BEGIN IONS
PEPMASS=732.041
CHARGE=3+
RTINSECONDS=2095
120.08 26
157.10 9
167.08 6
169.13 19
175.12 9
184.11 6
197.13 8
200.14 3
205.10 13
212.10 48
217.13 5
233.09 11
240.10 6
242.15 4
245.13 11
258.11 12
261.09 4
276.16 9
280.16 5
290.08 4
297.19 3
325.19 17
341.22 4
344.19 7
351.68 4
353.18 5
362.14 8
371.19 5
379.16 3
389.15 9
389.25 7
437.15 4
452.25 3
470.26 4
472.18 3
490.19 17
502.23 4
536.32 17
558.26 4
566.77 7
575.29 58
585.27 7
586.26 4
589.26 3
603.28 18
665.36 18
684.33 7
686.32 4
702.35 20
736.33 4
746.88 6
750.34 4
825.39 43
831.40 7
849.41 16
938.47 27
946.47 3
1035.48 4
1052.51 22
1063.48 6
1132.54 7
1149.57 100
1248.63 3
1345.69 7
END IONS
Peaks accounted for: 1149.57 (y9+) | 575.29 (y9++) | 212.10 (internal-PN) | 825.39 (y6+) | 938.47 (y7+) | 120.08 (immonium F) | 1052.51 (y8+) | 702.35 (b6+) | 169.13 (internal-PV-CO) | 603.28 (b5+) | 665.36 (y5+) | 490.19 (b4+) | 325.19 (internal-PNI) | 536.32 (y4+) | 849.41 (b7+) | 205.10 (a2+) | 258.11 (internal-EQ) | 233.09 (b2+) | 245.13 (internal-FP) | 389.15 (internal-MEQ) | 276.16 (y2+) | 175.12 (y1+) | 362.14 (b3+) | 197.13 (internal-PV) | 566.77 (y9-NH3++) | 389.25 (y3+) | 344.19 (internal-VFP) | 831.40 (b7-H2O+) | 1345.69 (y11+) | 684.33 (b6-H2O+) | 1132.54 (y9-NH3+) | 585.27 (b5-H2O+) | 184.11 (internal-PN-CO) | 240.10 (internal-EQ-H2O) | 746.88 (y12++) | 217.13 (internal-FP-CO) | 353.18 (internal-EQI-H2O) | 371.19 (internal-EQI) | 261.09 (internal-ME) | 341.22 (internal-QIV) | 437.15 (internal-C[Carbamidomethyl]EF) | 290.08 (internal-C[Carbamidomethyl]E) | 242.15 (internal-QI) | 1035.48 (y8-NH3+) | 502.23 (internal-MEQI) | 470.26 (internal-EQIV) | 1248.63 (y10+) | 472.18 (b4-H2O+) | 946.47 (b8+)
Rank 1: TMEQIVFPVPNIC[Carbamidomethyl]EFLTR
Match confidence: high, 99%
PTMs: carbamidomethylation on C13
Molecular formula: C99H156N24O28S2
Calculated mass: 2193.0962 Da
Backbone bonds with an ion: 16 of 17
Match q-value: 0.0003
Protein: Inositol 1,4,5-trisphosphate-gated calcium channel ITPR2 (Itpr2, Q9Z329)
Residues: 2157-2174
Organism: Mus musculus
Measured neutral mass: 2193.101 Da

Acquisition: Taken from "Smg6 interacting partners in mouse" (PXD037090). The material is from Mus musculus. Recorded for this sample: material: testis lysate; treatment: immunoprecipitation with anti-SMG7. Enzyme: trypsin. Recorded with HCD fragmentation (instrument: LTQ Orbitrap Elite).